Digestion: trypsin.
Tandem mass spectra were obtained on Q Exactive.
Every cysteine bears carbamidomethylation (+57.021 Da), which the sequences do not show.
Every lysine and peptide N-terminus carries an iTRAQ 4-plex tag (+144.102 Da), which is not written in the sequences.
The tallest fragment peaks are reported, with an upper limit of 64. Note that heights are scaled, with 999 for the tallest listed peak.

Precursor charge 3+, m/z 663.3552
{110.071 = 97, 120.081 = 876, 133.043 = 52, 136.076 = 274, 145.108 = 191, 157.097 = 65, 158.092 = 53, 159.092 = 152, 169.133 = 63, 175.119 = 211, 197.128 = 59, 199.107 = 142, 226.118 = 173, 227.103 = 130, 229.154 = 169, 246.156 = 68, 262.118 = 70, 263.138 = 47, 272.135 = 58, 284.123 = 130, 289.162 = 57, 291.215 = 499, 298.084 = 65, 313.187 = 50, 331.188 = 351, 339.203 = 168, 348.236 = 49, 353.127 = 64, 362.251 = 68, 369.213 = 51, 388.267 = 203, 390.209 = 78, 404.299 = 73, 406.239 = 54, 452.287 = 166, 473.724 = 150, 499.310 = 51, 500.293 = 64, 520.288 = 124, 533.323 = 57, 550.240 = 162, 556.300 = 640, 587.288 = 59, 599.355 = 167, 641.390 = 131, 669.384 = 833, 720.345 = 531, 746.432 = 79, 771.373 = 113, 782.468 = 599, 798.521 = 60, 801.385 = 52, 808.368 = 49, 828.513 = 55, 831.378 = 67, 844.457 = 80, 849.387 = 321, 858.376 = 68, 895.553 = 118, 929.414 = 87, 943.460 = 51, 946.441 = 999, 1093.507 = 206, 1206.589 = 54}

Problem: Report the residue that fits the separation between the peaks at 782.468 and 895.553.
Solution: The spacing comes out at 113.085. That corresponds to leucine or isoleucine (L/I), residue mass 113.084.

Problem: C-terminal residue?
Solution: R, that is, arginine.

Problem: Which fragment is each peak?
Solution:
y1+	175.119
y2+	289.162
y3+	390.209
y4+	550.240
y6+	720.345
y7+	849.387
y8+	946.441
y8++	473.724
y9+	1093.507
y10+	1206.589
b1+	331.188
b3+	556.300
b4+	669.384
b5+	782.468
b6+	895.553
y1-NH3+	158.092
y2-NH3+	272.135
y7-H2O+	831.378
y8-NH3+	929.414
a4+	641.390
internal PE-CO	199.107
internal PQ	226.118
internal PE	227.103
internal PEG	284.123
internal PQI	339.203
internal PQIL	452.287
imm. F	120.081
imm. C(cam)	133.043
imm. W	159.092
tag ion	145.108

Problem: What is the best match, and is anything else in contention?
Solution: WPQILIFPEGLCTNR
Est. probability: 0.99

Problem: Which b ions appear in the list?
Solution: b1, b3, b4, b5 and b6.